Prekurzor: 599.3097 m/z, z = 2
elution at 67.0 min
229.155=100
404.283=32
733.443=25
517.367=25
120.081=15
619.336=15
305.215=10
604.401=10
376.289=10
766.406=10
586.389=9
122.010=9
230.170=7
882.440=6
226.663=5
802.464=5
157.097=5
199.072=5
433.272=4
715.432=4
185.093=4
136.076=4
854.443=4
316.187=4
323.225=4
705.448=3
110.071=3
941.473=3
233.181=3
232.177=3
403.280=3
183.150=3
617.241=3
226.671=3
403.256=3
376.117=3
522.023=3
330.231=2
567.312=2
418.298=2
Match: [+304.2071]-VLSEC[+45.9877]SPL (very high)
Modifications: a TMTpro tag on the N-terminus and methylthio (MMTS) blocking on C5 | Chemical formula: C45[13C]7H89N9[15N]2O16S2 | Theoretical neutral mass: 1196.6106 Da | Precursor error: -4.8 ppm | Matched intensity: 67% | Backbone bonds with an ion: 6 of 7 | Protein: Coatomer subunit beta (COPB1, P53618) | Residues: 619-626 | Cleavage: one end was not made by the enzyme | Stretches of unproven order: P7-L8
Annotated peaks: 157.097 [int SP-CO]; 185.093 [int SP]; 229.155 [y2]; 305.215 [whole tag]; 316.187 [y3]; 376.289 [a1]; 404.283 [b1]; 517.367 [b2]; 586.389 [b3-H2O]; 604.401 [b3]; 705.448 [a4]; 715.432 [b4-H2O]; 733.443 [b4]; 854.443 [a5]; 882.440 [b5]

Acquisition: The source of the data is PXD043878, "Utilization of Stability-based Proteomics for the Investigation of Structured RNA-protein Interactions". The sample originates from Homo sapiens. Experimental condition: strain: LNCaP; material: nuclear lysate. The peptides come from proteins digested with trypsin. Spectra from Orbitrap Exploris 480, fragmentation method HCD.